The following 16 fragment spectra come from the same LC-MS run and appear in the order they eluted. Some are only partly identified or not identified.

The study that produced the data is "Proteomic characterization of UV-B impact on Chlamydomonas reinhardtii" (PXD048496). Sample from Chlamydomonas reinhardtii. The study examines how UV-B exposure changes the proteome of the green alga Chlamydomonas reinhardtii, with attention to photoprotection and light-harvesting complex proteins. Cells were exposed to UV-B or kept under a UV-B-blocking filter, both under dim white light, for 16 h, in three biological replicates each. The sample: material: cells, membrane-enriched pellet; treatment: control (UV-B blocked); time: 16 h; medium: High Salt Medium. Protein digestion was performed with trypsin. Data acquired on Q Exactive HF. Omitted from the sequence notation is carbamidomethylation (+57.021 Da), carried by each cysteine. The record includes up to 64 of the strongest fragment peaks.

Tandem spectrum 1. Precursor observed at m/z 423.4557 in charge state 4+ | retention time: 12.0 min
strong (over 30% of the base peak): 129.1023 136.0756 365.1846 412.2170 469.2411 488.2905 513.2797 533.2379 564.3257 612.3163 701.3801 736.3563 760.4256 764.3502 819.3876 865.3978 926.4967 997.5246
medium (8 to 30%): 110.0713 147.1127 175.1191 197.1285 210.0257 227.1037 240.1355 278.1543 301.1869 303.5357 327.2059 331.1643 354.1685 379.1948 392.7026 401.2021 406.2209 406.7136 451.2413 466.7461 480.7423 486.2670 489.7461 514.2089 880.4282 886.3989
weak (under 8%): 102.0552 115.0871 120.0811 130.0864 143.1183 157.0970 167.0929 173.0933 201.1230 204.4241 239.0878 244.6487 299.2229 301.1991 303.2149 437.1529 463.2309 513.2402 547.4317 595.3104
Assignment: TGHAM(ox)LHTLYGQAM(ox)K 0.90
Formula: C72H115N21O22S2
Precursor error: -1.8 ppm
Cleavages seen: 6 of 14
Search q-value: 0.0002
Residues the ladder does not order: T1-M5, L6-H7, Y10-Q12, A13-M14
Assignments:
110.0713 immonium H
129.1023 y1-H2O
130.0864 y1-NH3
136.0756 immonium Y
147.1127 y1
301.1869 y3-CH4SO
365.1846 y3
480.7423 b9-H2O++
486.2670 y5-CH4SO
489.7461 b9++
514.2089 b5
533.2379 y5-NH3
736.3563 a7
764.3502 b7
865.3978 b8

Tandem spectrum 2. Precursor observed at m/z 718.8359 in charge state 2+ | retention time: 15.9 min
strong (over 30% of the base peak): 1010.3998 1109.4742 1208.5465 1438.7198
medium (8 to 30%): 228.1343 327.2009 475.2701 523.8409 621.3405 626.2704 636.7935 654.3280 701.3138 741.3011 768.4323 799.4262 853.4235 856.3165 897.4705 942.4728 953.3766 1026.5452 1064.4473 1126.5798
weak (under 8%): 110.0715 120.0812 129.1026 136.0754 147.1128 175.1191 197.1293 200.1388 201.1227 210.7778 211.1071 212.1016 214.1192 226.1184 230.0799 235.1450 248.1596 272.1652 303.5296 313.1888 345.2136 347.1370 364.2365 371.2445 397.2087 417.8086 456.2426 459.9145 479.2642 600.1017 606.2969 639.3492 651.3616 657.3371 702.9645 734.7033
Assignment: unidentified

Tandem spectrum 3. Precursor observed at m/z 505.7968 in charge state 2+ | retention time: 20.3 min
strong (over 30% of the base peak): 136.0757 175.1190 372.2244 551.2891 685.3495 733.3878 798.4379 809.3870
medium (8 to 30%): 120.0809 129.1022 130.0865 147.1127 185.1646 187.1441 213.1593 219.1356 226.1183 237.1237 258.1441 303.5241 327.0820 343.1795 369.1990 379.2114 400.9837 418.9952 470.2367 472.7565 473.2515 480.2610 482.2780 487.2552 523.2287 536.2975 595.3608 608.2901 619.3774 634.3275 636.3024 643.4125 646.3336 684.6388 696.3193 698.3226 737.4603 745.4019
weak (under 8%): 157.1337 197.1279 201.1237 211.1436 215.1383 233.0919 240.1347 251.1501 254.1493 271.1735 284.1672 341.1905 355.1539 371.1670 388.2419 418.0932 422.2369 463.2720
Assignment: LVLPTDPQK 0.80
Assignments:
129.1022 y1-H2O
130.0865 y1-NH3
147.1127 y1
185.1646 a2
213.1593 b2
258.1441 y2-NH3
343.1795 y6++
372.2244 y3
487.2552 y4
685.3495 y6
798.4379 y7

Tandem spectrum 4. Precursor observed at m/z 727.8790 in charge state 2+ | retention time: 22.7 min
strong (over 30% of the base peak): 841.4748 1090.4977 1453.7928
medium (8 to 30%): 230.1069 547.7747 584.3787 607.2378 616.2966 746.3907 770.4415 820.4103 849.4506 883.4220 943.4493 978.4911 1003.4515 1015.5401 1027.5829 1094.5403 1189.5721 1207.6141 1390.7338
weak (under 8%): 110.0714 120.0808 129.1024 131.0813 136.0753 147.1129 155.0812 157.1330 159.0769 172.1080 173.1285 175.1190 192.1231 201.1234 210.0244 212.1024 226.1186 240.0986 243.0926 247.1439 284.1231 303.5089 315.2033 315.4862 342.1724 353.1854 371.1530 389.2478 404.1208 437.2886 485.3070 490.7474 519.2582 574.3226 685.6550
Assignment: SGPGESVAADVGPAIK 0.90
Formula: C62H103N17O23
Precursor error: +1.5 ppm
Cleavages seen: 6 of 15
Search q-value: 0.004
Residues the ladder does not order: S1-E5, S6-V7, A9-D10, G12-I15
Assignments:
129.1024 y1-H2O
147.1129 y1
485.3070 y5
584.3787 y6
770.4415 y8
841.4748 y9
1027.5829 y11

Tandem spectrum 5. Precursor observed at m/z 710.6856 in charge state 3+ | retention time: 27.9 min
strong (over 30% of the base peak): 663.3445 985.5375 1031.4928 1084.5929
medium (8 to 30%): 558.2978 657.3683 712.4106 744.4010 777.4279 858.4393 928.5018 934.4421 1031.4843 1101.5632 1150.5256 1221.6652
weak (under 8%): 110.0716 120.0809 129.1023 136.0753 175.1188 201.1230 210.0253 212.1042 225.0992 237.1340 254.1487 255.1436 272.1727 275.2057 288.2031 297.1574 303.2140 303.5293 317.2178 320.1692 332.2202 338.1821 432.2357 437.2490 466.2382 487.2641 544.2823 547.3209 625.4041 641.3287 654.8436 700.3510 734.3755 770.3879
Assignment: SVDSVGGEGGLASGVNSVASQPR 0.90
Formula: C86H144N28O35
Precursor error: +0.0 ppm
Cleavages seen: 8 of 22
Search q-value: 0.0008
Residues the ladder does not order: S1-A12, S13-V15, S20-Q21
Assignments:
175.1188 y1
255.1436 y2-NH3
272.1727 y2
487.2641 y4
558.2978 y5
657.3683 y6
663.3445 y14-NH3++
744.4010 y7
858.4393 y8
1101.5632 y11
Likely co-fragmented peptide: LSHVGNVNLAELR (2+), giving b2 201.1230, y2 288.2031, b3 338.1821, b4 437.2490, y9 985.5375, y11 1221.6652

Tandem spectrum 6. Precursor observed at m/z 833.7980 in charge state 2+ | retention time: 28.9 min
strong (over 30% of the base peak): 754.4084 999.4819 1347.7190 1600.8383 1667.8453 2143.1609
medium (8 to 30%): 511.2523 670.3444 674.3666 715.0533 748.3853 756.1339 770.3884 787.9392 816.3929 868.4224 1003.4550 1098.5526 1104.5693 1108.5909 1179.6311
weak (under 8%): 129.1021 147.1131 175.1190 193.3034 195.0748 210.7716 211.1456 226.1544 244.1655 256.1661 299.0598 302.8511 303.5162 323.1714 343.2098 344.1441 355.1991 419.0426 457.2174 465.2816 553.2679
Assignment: none found

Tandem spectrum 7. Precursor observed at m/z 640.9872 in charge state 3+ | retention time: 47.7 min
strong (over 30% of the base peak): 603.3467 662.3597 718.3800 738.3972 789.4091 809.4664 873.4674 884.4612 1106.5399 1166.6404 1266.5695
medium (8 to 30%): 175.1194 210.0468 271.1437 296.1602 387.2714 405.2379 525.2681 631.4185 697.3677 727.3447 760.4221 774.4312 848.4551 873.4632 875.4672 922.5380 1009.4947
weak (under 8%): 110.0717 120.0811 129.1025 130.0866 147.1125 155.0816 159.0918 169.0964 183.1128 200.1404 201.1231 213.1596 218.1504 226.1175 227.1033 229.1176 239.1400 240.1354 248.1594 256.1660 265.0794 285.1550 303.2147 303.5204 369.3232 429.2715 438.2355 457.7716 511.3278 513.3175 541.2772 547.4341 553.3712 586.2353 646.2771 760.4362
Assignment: GITVNAVCPGYADTDLVR 0.90
Formula: C82H133N23O28S
Precursor error: -0.7 ppm
Cleavages seen: 8 of 17
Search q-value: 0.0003
Residues the ladder does not order: G1-V7, G10-Y11, T14-D15, L16-V17
Assignments:
175.1194 y1
285.1550 int. VNA
387.2714 y3
603.3467 y5
718.3800 y6
789.4091 y7
1009.4947 y9
1106.5399 y10
1266.5695 y11

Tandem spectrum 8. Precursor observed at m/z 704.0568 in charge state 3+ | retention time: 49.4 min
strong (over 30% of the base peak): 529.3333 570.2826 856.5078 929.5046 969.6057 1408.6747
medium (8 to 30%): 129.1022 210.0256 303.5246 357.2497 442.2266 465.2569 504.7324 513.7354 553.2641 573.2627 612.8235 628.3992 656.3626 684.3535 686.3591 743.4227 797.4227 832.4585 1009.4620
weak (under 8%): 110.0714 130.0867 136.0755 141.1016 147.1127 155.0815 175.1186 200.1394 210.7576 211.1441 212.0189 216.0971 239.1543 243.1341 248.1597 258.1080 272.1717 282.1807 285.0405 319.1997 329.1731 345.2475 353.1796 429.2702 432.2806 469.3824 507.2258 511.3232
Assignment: no peptide assigned

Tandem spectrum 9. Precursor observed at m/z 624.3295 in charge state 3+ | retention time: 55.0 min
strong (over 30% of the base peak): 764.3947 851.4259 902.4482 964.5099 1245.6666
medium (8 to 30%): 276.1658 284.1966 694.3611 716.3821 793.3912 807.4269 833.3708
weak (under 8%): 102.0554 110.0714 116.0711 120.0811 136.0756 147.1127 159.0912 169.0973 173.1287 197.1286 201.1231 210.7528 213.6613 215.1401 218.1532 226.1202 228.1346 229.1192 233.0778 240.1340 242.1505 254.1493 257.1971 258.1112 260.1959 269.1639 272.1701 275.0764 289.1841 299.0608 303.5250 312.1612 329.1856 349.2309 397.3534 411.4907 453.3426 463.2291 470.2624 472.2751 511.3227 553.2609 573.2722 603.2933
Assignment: VAAEVVSELAGEDQALAAK 0.75
Assignments:
102.0554 immonium E
147.1127 y1
201.1231 y2-NH3
218.1532 y2
242.1505 b3
289.1841 y3
470.2624 b5
716.3821 y7
902.4482 y9
Likely co-fragmented peptide: GIILSPYLDTR (2+), giving y2 276.1658, b3 284.1966, y6 764.3947, y7 851.4259, y8 964.5099

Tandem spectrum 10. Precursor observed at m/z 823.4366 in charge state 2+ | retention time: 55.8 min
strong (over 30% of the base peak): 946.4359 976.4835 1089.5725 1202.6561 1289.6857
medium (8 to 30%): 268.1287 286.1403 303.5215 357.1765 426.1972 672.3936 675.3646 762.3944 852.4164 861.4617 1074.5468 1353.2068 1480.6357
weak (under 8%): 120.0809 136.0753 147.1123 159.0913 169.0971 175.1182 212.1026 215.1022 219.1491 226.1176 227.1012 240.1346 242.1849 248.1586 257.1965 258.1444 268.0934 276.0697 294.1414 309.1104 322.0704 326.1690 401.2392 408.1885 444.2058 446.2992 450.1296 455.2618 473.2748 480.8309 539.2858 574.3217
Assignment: APSTSGGTTAALARAASR 0.40
Assignments:
169.0971 b2
175.1182 y1
268.1287 int. PST-H2O
286.1403 int. PST
357.1765 b4
426.1972 b5-H2O
444.2058 b5
1202.6561 y13
1289.6857 y14

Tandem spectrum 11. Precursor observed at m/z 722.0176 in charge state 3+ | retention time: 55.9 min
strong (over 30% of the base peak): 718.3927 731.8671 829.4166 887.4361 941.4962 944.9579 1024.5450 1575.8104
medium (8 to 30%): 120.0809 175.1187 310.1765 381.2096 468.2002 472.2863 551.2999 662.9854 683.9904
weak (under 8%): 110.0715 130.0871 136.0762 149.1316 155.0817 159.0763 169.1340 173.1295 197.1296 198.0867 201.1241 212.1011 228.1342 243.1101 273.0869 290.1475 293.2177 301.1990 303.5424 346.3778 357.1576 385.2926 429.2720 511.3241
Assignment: unknown

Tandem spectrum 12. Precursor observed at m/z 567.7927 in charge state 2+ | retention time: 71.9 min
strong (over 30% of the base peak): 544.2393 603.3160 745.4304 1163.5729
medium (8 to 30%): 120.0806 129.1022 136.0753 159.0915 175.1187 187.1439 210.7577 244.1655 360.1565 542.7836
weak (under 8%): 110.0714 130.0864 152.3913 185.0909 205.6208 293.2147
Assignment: not identified

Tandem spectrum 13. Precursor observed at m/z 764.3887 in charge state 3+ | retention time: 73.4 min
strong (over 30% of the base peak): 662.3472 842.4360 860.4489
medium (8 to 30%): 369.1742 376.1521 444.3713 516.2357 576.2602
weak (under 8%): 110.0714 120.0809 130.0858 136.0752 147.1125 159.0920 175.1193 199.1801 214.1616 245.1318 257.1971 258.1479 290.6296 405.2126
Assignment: M(ox)EVVTPVSLGDSSLPTPAEAFK 0.60
Assignments:
120.0809 immonium F
130.0858 y1-NH3
147.1125 y1
369.1742 int. PAEA
376.1521 b3
662.3472 y6
842.4360 y8-H2O
860.4489 y8

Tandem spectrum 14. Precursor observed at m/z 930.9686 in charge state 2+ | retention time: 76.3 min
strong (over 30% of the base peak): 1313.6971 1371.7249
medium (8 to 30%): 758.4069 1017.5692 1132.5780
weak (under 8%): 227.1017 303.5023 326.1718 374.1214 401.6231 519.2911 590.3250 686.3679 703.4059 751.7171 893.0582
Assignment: CVMVPAADGTGVLAGSSIR 0.90
Formula: C77H133N23O26S2
Precursor error: -0.4 ppm
Cleavages seen: 6 of 18
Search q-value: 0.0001
Residues the ladder does not order: C1-V4, P5-A7, G9-V12, G15-R19
Assignments:
519.2911 y5
590.3250 y6
686.3679 y15++
703.4059 y7
1017.5692 y11
1132.5780 y12
1371.7249 y15

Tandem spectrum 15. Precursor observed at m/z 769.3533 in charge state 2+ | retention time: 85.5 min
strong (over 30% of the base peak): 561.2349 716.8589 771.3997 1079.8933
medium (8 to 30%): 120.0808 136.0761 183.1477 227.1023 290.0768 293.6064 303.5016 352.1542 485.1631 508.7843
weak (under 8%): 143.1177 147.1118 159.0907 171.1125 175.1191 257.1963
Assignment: no peptide assigned

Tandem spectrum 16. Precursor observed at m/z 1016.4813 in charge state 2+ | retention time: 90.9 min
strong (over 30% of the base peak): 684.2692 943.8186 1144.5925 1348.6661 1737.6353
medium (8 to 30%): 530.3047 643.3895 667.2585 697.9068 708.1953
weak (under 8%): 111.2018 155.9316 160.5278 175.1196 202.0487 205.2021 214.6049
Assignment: (pyro)-QLCNNAGFDATDVLNQLR 0.90
Formula: C85H134N26O30S
Precursor error: +0.0 ppm
Cleavages seen: 5 of 17
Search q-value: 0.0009
Residues the ladder does not order: Q1-A6, G7-F8, D9-V13, N15-L17
Assignments:
175.1196 y1
530.3047 y4
643.3895 y5
667.2585 b6-NH3
684.2692 b6
1144.5925 y10
1348.6661 y12